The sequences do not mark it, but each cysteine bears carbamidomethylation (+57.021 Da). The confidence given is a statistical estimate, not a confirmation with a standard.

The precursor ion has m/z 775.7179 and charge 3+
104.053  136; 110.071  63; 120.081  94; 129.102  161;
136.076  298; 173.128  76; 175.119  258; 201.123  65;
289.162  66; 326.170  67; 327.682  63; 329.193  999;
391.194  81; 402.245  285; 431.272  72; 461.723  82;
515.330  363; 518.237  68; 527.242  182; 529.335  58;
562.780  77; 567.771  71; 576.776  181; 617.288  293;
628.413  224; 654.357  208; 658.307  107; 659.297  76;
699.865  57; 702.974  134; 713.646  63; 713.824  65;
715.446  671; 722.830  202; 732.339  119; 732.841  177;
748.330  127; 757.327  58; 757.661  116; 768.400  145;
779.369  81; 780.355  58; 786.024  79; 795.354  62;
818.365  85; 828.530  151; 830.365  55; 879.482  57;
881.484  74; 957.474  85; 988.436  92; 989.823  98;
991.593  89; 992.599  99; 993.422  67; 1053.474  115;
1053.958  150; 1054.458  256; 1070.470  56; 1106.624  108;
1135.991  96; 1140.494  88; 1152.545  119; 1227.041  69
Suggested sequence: unidentified

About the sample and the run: Protease for the digest: trypsin. Measured on Q Exactive HF-X.